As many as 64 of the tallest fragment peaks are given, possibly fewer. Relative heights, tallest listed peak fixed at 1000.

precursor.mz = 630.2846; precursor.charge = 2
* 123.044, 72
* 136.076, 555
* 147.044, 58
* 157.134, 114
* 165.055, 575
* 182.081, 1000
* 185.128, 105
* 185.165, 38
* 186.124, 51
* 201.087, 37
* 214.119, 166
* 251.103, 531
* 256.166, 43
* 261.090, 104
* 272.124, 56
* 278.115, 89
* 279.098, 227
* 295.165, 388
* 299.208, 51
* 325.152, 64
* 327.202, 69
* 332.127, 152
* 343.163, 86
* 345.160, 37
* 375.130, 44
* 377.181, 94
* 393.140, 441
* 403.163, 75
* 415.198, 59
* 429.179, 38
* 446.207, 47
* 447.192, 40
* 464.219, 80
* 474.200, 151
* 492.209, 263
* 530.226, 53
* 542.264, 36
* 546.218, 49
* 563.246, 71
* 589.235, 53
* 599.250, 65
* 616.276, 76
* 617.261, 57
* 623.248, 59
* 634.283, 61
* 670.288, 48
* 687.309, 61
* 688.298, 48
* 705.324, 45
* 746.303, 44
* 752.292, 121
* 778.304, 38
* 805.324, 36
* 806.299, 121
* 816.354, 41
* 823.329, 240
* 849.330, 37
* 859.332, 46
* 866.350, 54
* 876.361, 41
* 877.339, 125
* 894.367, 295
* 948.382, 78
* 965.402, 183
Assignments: y1+ = 182.081, y2+ = 295.165, b2+ = 279.098, b3+ = 393.140, b4+ = 492.209, b5+ = 623.248, b6+ = 752.292, b7+ = 823.329, b8+ = 894.367, b9+ = 965.402, b2-H2O+ = 261.090, b3-H2O+ = 375.130, b4-H2O+ = 474.200, b7-H2O+ = 805.324, b7-NH3+ = 806.299, b8-H2O+ = 876.361, b8-NH3+ = 877.339, b9-NH3+ = 948.382, a2+ = 251.103, internal-AL-CO = 157.134, internal-AL = 185.128, internal-NV-CO = 186.124, internal-EA = 201.087, internal-NV = 214.119, internal-AAL = 256.166, internal-EAA = 272.124, internal-YN = 278.115, internal-AAAL = 327.202, internal-MEA = 332.127, internal-EAAA = 343.163, internal-NVM = 345.160, internal-YNV = 377.181, internal-MEAA = 403.163, imm Y = 136.076
Best hit: DYNVMEAAALY
Estimated probability: 99%
Mods: none; Theoretical neutral mass: 1258.5540 Da; Mass error: +0.5 ppm; Share of listed intensity explained: 75%; Cleavages seen: 9 of 10; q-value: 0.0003; Observed mass: 1258.555 Da; Cleavage: one end was not made by the enzyme

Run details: Proteolysis was carried out with trypsin. Spectra were recorded on Q Exactive using HCD fragmentation.